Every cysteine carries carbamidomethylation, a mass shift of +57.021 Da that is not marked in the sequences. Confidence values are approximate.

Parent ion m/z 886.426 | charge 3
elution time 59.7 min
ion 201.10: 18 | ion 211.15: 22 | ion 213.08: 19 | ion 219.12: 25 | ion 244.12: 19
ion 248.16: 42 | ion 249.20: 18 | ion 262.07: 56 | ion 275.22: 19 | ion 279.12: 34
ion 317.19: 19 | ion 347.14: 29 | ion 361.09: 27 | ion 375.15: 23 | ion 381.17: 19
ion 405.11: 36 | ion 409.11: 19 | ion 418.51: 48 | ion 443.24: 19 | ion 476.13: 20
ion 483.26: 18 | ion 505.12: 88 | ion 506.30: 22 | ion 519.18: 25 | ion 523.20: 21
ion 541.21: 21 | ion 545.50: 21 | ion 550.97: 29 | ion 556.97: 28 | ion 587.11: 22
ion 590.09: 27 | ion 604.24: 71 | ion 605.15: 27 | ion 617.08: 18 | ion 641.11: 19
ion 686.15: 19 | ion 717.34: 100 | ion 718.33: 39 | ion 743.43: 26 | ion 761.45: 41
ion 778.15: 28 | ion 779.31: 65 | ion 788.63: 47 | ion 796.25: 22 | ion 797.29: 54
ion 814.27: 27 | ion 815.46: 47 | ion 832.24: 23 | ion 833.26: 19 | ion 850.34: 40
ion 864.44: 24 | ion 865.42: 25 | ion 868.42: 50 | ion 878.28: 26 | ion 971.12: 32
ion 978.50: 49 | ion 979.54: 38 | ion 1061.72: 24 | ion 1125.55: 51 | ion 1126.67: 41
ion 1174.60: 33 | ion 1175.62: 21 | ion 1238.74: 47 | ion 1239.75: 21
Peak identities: 248.16: y2 +TK; 347.14: y3 +V; 418.51: y4 +A; 505.12: y5 +S; 864.44: y8 +FLV; 978.50: y9 +N; 1125.55: y10 +M[Oxidation]; 1238.74: y11 +L; 878.28: y15^2; 262.07: b2 +NM[Oxidation]; 361.09: b3 +V; 476.13: b4 +D; 244.12: b2-H2O; 604.24: b5 or y6; 717.34: b6 or y7; 971.12: y17^2 or b16^2; 506.30: y5 iso1; 979.54: y9 iso1; 1126.67: y10 iso1; 1239.75: y11 iso1
Assignment: NM[Oxidation]VDQLANCEDILM[Oxidation]NFLVSAVTK, very strong
Modifications: oxidation on M2 and oxidation on M14
Elemental formula: C112H185N29O39S3
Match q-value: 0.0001
Protein match: Exostosin-1 (EXT1, Q16394)
Location: 644-666
Taxon: Homo sapiens
Neutral mass: 2656.256 Da

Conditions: Species: Homo sapiens. Cleavage enzyme: trypsin. The data come from Orbitrap Fusion Lumos. Fragment masses are of low resolution, good to about 0.5 m/z.